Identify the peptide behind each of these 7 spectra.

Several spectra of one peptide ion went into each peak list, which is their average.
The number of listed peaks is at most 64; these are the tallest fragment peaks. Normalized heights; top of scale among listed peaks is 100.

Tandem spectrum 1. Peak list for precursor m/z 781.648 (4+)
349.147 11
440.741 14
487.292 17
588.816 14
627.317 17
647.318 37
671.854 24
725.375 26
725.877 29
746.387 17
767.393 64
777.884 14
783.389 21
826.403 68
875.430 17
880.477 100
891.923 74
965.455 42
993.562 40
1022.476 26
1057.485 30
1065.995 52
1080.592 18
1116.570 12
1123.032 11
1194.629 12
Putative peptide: KAPINQDLISNFMSDPVHGAIEVC(+57.02)AQLR [99%]
Mods: carbamidomethylation on C24
Backbone bonds with an ion: 14 of 27
Residues whose order the peaks leave open: K1-D7, S14-D15, P16-V17, G19-I21, A25-R28
Ions assigned:
SNF internal	349.147
b8(2+)	440.741
y4	487.292
b11-H2O(2+)	588.816
y11(2+)	627.317
y5	647.318
y13(2+)	725.375
y13(2+) 13C	725.877
y6	746.387
b7	767.393
y15(2+)	826.403
y7	875.430
b8	880.477
y16(2+)	891.923
y17(2+)	965.455
b9	993.562
y18(2+)	1022.476
y19-NH3(2+)	1057.485
y19(2+)	1065.995
b10	1080.592
y10	1116.570
b11	1194.629

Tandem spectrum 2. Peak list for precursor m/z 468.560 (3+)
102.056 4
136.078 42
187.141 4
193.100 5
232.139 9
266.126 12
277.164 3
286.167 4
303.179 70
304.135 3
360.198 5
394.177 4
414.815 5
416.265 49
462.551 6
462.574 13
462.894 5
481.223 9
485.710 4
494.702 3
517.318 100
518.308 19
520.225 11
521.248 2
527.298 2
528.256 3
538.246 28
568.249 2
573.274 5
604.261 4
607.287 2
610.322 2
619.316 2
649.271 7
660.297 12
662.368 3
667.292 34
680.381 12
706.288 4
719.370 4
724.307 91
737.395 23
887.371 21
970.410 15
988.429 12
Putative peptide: HQAGSGEGYTIAGR [99%]
Mods: none
Backbone bonds with an ion: 10 of 13
Residues whose order the peaks leave open: H1-Q2, A3-G4, G13-R14
Ions assigned:
E immonium	102.056
Y immonium	136.078
y2	232.139
b2	266.126
y3	303.179
y7-H2O(2+)	360.198
b4	394.177
y4	416.265
parent-H2O(3+)	462.551
parent-NH3(3+)	462.894
b5	481.223
b10-H2O(2+)	485.710
b10(2+)	494.702
y5	517.318
b6-H2O	520.225
b6	538.246
b7-H2O	649.271
y6-H2O	662.368
b7	667.292
y6	680.381
b8-H2O	706.288
y7-H2O	719.370
b8	724.307
y7	737.395
b9	887.371
b10-H2O	970.410
b10	988.429

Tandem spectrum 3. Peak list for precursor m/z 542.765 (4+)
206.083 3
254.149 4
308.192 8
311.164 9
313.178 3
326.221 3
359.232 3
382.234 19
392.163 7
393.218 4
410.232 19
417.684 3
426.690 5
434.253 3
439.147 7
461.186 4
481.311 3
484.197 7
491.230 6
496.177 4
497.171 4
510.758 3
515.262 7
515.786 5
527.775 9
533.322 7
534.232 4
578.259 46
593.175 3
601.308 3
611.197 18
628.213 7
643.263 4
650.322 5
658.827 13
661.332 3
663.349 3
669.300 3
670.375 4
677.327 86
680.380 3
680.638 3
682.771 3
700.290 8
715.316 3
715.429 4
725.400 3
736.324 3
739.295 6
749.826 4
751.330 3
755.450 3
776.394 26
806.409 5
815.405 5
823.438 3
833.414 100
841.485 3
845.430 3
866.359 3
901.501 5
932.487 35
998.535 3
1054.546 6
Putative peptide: HADDGDKIDFGGGNVHVVTSK [99%]
Mods: none
Backbone bonds with an ion: 12 of 20
Residues whose order the peaks leave open: H1-D4, V18-K21
Ions assigned:
b8-H2O(2+)	417.684
b8(2+)	426.690
y4	434.253
b4	439.147
b9(2+)	484.197
b5	496.177
y11(2+)	527.775
y5	533.322
b6-H2O	593.175
y12(2+)	601.308
b6	611.197
b13(2+)	643.263
y13-NH3(2+)	650.322
y13(2+)	658.827
y6	670.375
b14(2+)	700.290
b7	739.295
b15(2+)	749.826
y11	1054.546

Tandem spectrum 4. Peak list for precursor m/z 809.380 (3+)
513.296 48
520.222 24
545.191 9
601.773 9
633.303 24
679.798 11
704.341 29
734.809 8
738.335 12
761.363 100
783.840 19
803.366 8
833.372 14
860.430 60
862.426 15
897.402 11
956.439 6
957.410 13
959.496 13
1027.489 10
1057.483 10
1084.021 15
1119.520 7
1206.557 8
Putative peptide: KADVVPDC(+57.02)ATYSC(+57.02)VVGALC(+57.02)GAGR [99%]
Mods: carbamidomethylation on C8, carbamidomethylation on C13 and carbamidomethylation on C19
Backbone bonds with an ion: 11 of 22
Residues whose order the peaks leave open: K1-V5, P6-A9, C19-R23
Ions assigned:
b5	513.296
y5	520.222
PDC(+57.02)AT internal	545.191
b11-H2O(2+)	601.773
y6	633.303
y7	704.341
y8	761.363
b14(2+)	783.840
parent-H2O(3+)	803.366
b15(2+)	833.372
y9	860.430
b17(2+)	897.402
b9	956.439
y18(2+)	957.410
y10	959.496
b10	1057.483
y11	1119.520
y12	1206.557

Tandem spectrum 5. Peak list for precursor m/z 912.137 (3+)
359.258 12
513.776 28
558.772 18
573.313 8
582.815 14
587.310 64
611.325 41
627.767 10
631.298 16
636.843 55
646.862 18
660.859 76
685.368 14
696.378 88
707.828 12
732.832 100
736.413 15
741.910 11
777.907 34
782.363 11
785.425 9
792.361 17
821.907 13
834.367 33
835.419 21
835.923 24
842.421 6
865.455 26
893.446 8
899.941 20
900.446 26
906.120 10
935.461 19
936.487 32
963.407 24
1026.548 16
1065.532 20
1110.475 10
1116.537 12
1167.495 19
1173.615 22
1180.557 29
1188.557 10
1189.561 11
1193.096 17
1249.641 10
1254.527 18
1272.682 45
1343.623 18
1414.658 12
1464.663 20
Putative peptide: KPAHLFLDELGVAYDEAEDYVVIK [90%]
Mods: none
Backbone bonds with an ion: 11 of 23
Residues whose order the peaks leave open: K1-E9, D19-V21, V22-K24
Ions assigned:
y3	359.258
b10(2+)	582.815
b11(2+)	611.325
b12(2+)	660.859
b13(2+)	696.378
y12(2+)	707.828
y6	736.413
b14(2+)	777.907
b15(2+)	835.419
b15(2+) 13C	835.923
y15(2+)	842.421
y7	865.455
b16(2+)	899.941
b16(2+) 13C	900.446
parent-H2O(3+)	906.120
b17(2+)	935.461
y8	936.487
y9	1065.532
y10	1180.557
b21(2+)	1188.557
y11	1343.623
y12	1414.658

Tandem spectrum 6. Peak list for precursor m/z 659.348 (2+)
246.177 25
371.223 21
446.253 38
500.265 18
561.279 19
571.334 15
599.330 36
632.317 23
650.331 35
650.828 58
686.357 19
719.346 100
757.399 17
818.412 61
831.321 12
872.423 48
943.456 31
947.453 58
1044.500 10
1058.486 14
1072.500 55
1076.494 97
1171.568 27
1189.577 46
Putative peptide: KLEEVSADAEVK [99%]
Mods: none
Backbone bonds with an ion: 11 of 11
Residues whose order the peaks leave open: none
Ions assigned:
y2	246.177
b3	371.223
y4	446.253
b4	500.265
y5	561.279
a5	571.334
b5	599.330
y6	632.317
parent-H2O(2+)	650.331
parent-NH3(2+)	650.828
b6	686.357
y7	719.346
b7	757.399
y8	818.412
b8	872.423
b9	943.456
y9	947.453
a10	1044.500
y10-H2O	1058.486
b10	1072.500
y10	1076.494
b11	1171.568
y11	1189.577

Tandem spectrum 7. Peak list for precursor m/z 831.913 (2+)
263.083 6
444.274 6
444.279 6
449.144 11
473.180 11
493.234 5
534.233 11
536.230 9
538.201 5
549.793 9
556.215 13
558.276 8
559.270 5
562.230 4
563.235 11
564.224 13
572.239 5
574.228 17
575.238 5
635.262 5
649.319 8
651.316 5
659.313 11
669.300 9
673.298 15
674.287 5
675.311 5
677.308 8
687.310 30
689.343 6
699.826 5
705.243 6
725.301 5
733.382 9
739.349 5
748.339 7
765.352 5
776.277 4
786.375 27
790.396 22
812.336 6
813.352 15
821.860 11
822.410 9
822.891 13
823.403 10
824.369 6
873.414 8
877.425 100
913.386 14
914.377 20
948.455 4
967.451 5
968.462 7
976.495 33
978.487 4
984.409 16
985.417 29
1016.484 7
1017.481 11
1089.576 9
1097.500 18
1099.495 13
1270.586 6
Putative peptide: LDEDTLVSGSSDGVIR [99%]
Mods: none
Backbone bonds with an ion: 6 of 15
Residues whose order the peaks leave open: L1-D4, S10-R16
Ions assigned:
b4	473.180
b5-H2O	556.215
b5	574.228
b5 13C	575.238
a6	659.313
b6-H2O	669.300
b6	687.310
y7	733.382
b7	786.375
y8	790.396
parent-H2O(2+)	822.891
parent-H2O(2+) 13C	823.403
b8	873.414
y9	877.425
y10	976.495
y11	1089.576

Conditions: The origin of the sample is Zea mays. Fragmentation | CID.